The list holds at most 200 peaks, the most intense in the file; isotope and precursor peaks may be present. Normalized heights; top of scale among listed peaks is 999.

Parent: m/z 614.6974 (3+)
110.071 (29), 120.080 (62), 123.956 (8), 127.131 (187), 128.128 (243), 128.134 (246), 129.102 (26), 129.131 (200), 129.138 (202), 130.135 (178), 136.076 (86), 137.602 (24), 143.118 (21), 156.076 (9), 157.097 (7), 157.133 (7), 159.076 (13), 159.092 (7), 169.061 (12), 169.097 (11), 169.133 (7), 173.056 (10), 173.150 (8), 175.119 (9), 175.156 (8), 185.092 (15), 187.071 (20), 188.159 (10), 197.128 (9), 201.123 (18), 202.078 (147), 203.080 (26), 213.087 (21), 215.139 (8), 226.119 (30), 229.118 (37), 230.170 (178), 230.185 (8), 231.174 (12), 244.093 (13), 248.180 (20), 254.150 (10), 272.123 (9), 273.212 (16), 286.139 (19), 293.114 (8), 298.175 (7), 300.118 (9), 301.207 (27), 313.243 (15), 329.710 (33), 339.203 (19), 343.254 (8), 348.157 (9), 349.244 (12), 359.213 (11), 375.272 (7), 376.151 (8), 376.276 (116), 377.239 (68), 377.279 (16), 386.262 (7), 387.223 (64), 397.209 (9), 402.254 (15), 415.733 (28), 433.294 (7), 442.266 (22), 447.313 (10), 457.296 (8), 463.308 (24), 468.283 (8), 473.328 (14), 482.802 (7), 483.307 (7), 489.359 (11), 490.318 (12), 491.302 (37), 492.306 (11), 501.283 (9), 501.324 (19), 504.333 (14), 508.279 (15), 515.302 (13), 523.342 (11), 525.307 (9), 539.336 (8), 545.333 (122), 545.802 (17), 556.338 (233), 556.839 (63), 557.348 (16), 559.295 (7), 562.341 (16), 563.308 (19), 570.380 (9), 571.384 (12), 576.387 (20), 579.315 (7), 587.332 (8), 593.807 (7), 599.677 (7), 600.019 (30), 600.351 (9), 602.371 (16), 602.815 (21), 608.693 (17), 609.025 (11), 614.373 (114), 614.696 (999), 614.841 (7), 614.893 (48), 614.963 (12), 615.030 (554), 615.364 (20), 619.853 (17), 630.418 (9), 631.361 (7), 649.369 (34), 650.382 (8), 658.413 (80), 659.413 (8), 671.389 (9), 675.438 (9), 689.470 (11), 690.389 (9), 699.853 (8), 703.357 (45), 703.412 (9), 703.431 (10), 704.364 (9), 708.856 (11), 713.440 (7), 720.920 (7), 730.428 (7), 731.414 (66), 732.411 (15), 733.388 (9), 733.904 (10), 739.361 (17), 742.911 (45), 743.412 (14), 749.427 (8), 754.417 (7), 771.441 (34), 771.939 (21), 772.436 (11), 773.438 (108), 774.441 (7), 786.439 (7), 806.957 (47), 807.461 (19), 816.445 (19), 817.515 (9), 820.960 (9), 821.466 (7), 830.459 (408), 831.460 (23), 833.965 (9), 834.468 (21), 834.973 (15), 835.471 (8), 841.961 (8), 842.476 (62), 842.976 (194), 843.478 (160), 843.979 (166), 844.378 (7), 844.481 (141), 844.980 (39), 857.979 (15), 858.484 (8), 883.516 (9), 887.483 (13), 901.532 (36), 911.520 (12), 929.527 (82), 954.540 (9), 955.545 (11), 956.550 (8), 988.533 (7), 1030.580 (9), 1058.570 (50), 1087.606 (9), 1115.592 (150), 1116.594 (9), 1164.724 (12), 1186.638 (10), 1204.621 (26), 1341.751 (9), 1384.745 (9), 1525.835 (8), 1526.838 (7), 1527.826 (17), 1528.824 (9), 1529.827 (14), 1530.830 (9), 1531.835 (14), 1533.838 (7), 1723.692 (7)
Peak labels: none
Proposed peptide: no confident match
Precursor neutral mass: 1841.070 Da

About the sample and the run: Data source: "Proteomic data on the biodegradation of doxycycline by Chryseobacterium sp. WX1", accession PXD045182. The sample originates from Chryseobacterium sp. P567. Sample details: strain: WX1; material: cells; time: 24 h; medium: doxycycline degradation medium. Enzymatic digestion was performed using trypsin. The peptide ions were fragmented by HCD; the mass spectrometer was Orbitrap Exploris 480.